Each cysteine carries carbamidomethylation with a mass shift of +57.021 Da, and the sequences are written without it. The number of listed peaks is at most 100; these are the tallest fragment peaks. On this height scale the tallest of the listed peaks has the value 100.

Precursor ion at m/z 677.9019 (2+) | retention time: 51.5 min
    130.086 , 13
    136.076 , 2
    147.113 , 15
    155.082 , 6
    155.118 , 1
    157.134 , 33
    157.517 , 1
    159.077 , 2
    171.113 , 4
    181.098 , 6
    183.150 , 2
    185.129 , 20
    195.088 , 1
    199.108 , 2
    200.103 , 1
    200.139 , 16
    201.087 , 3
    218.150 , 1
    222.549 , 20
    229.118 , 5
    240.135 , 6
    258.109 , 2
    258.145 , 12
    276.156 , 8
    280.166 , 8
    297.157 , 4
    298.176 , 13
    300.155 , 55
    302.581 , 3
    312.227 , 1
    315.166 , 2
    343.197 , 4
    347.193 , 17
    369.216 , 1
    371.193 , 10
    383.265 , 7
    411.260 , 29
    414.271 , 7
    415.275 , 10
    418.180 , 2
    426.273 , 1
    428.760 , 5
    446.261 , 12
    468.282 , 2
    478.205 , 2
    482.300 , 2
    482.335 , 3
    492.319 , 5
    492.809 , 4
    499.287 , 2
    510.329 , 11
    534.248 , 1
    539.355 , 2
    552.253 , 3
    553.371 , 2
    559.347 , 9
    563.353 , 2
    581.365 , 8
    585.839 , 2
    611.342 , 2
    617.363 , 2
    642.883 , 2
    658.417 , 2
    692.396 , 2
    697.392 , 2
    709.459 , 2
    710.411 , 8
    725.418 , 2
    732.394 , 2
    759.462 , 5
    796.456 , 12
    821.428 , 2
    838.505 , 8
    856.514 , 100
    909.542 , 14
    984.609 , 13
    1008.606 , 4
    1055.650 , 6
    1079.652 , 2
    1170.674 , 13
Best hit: ALDAKPTVLVAEK
Probability: 99%
Modified residues: none | Elemental formula: C61H107N15O19 | Theoretical neutral mass: 1353.7868 Da | Mass error: +1.8 ppm | Bond coverage: 11 of 12 | Source protein: D-3-phosphoglycerate dehydrogenase (KK1_008047, A0A151U7Q0) | Residues: 46-58 | Organism: Cajanus cajan | Termini: one end was not made by the enzyme | Order not fixed by the main ion series: A1-L2
Marked peaks: y1-NH3 at 130.086, y1 at 147.113, a2 at 157.134, internal VA at 171.113, internal PT-H2O at 181.098, b2 at 185.129, internal PT at 199.108, internal AK at 200.139, internal AE at 201.087, internal LD at 229.118, y2-H2O at 258.145, y2 at 276.156, internal PTV-H2O at 280.166, internal PTV at 298.176, b3 at 300.155, internal VLV at 312.227, internal DAK at 315.166, a4 at 343.197, y3 at 347.193, b4 at 371.193, internal VLVA at 383.265, internal PTVL at 411.260, internal KPTV at 426.273, y8++ at 428.760, y4 at 446.261, y9++ at 492.809, b5 at 499.287, internal PTVLV at 510.329, y5 at 559.347, internal PTVLVA at 581.365, y11++ at 585.839, y6 at 658.417, b7 at 697.392, y7 at 759.462, b8 at 796.456, y8-H2O at 838.505, y8 at 856.514, b9 at 909.542, y9 at 984.609, b10 at 1008.606, y10 at 1055.650, b11 at 1079.652, y11 at 1170.674

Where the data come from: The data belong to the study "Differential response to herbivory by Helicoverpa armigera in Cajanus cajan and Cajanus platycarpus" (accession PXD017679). Sample species: Cajanus cajan. Sample conditions: material: leaf. Proteins were digested with trypsin. Mass spectrometer used: Q Exactive HF.